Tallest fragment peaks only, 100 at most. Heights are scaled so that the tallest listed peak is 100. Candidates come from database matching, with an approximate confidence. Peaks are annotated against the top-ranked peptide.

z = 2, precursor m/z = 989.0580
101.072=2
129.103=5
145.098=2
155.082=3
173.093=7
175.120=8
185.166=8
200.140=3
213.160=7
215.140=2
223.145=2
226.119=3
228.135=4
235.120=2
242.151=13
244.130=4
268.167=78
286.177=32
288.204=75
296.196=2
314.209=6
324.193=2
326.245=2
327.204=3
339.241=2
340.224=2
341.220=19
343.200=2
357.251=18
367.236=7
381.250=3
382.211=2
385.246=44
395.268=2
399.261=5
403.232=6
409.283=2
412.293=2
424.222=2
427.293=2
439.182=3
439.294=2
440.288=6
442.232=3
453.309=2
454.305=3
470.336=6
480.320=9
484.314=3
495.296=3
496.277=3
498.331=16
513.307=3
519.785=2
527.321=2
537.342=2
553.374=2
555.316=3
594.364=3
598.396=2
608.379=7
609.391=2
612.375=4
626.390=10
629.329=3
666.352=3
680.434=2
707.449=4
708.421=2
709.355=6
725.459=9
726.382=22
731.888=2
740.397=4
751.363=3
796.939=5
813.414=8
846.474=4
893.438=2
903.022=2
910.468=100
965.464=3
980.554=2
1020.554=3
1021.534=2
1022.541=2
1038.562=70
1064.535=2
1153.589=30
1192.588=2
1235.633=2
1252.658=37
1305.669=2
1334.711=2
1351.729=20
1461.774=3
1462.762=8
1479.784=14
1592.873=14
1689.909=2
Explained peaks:
101.07	imm. Q
145.10	a2
155.08	b2-H2O
173.09	b2
175.12	y1
185.17	LV-CO internal
200.14	QV-CO internal
213.16	LV internal
215.14	TL internal
228.14	QV internal
242.15	LQ internal
244.13	DK internal
268.17	b3-H2O
286.18	b3
288.20	y2
296.20	TLV-H2O internal
314.21	TLV internal
326.25	LVL internal
327.20	QVV internal
341.22	VLQ internal
343.20	VDK internal
357.25	a4
367.24	b4-H2O
385.25	b4
403.23	y3
427.29	TLVL internal
439.18	PPQ(+0.98)D internal
440.29	VLQV internal
442.23	QVVD internal
454.31	LVLQ internal
470.34	a5
480.32	b5-H2O
498.33	b5
519.79	y9 2+
598.40	a6
608.38	b6-H2O
626.39	b6
629.33	y5
707.45	b7-H2O
709.36	y6-NH3
725.46	b7
726.38	y6
731.89	y13-NH3 2+
740.40	y13 2+
796.94	y14 2+
813.41	y7
846.47	y15 2+
893.44	y8-NH3
903.02	y16 2+
910.47	y8
980.55	precursor-NH3 2+
1020.55	y9-H2O
1021.53	y9-NH3
1022.54	y9-NH3 iso1
1038.56	y9
1153.59	y10
1235.63	y11-NH3
1252.66	y11
1334.71	y12-NH3
1351.73	y12
1461.77	y13-H2O
1462.76	y13-NH3
1479.78	y13
1592.87	y14
1689.91	b16
Hits:
* ATLVLQVVDKPSPPQ(+0.98)DLR (99%)
PTMs: deamidation on Q15; Chemical formula: C88H149N23O28; Calculated mass: 1976.0942 Da; Error: +3.6 ppm; Bond coverage: 15 of 17; From protein: Myosin-binding protein C, cardiac-type (MYBPC3, Q14896); Residues: 1056-1073; Species: Homo sapiens; Order not fixed by the main ion series: A1-T2, P14-Q15

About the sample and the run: Origin (species): Homo sapiens. Conditions of this sample: clinical group: histologically normal; time: adult; material: heart; extract: basic reversed-phase peptide fractionation; method: basic reversed-phase fractionation, LTQ Orbitrap Velos; fraction: 23. Digestion was done with trypsin. The fragmentation method was HCD.